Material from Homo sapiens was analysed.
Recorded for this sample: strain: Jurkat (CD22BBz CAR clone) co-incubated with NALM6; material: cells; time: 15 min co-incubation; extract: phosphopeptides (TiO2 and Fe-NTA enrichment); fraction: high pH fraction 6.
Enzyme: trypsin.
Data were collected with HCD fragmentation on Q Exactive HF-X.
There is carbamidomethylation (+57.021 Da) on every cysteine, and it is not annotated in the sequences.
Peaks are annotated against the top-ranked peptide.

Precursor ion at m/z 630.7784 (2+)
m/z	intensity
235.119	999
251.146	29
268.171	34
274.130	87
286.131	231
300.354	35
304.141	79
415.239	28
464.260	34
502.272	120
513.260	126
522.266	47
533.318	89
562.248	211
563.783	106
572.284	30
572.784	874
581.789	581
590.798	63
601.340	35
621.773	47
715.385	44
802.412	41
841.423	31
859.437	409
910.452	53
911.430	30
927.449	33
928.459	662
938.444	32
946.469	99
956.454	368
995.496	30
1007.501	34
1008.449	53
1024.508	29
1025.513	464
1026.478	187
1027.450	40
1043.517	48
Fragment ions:
  268.17 y2+ +SR[+6.0201]
  415.24 y3+ +F
  502.27 y4+ +S
  601.34 y5+ +V
  715.39 y6+ +N
  802.41 y7+ +S
  859.44 y8+ +G
  562.25 y10++ +PS[+79.9663]
  235.12 b2+ +HP
  251.15 y2-NH3+
  841.42 y8-H2O+
  928.46 y9-H3PO4+
  1025.51 y10-H3PO4+
  513.26 y10-H3PO4++
  304.14 b3-H3PO4+
  581.79 p-H3PO4++
  621.77 p-H2O++
Candidate: HPS[+79.9663]GSNVSFSR[+6.0201]
Confidence in the match: 99%
Modified residues: phosphorylation on S3 and a heavy SILAC label on R11
Formula: C43[13C]6H76N17O20P
Theoretical neutral mass: 1259.5391 Da
Intensity explained: 60%
Bond coverage: 9 of 10
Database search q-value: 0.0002
Species: Homo sapiens
Neutral mass: 1259.542 Da
Residues whose order the peaks leave open: S10-R11